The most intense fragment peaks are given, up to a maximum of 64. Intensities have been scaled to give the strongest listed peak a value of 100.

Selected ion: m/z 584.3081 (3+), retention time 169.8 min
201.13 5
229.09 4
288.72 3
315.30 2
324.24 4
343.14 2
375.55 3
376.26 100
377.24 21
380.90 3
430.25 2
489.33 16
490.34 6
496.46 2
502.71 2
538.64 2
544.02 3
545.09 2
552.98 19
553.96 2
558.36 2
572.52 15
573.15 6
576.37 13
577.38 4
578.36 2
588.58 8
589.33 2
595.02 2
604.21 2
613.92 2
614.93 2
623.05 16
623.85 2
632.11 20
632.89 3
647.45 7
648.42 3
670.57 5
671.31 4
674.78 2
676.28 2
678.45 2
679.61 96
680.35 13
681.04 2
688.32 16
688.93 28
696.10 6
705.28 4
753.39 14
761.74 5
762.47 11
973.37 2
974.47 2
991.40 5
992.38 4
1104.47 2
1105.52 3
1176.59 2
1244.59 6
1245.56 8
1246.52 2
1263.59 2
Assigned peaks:
mz,ion
201.13,a2
229.09,b2
288.72,y3++
324.24,y4++
343.14,b3
376.26,y1
377.24,y1 13C
380.90,y5++
430.25,b4
489.33,y2
490.34,y2 13C
552.98,b10++
576.37,y3
577.38,y3 13C
623.05,b12-H2O++
632.11,b12++
647.45,y4
648.42,y4 13C
676.28,b6
679.61,b13-H2O++
688.32,b13++
753.39,y12-NH3++ or y12-H2O++
991.40,b9
1104.47,b10
1244.59,b12-H2O
1245.56,b12-NH3
1246.52,b12-NH3 13C
Putative IDs:
- DLNSDMDSILASLK(+229.16), probability 0.99
Mods: a TMT 6/10/11-plex tag on K14; Molecular formula: C71[13C]4H128N17[15N]O27S; Calculated monoisotopic mass: 1749.9022 Da; Intensity explained: 71%; Bond coverage: 9 of 13; Protein: Trifunctional enzyme subunit alpha, mitochondrial (HADHA, P40939); Species: Homo sapiens; Precursor neutral mass: 1749.902 Da; Residues the ladder does not order: D1-L2, D5-M6, D7-I9

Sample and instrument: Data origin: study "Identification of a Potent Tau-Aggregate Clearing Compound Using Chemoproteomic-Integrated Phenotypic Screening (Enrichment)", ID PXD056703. Sample species: Homo sapiens. Sample details: strain: SH-SY5Y; material: cell lysate; extract: streptavidin enrichment of probe-labelled proteins. Proteolysis was carried out with trypsin. Measured on Orbitrap Fusion Lumos (CID). Fragment masses are of low resolution, good to about 0.5 m/z.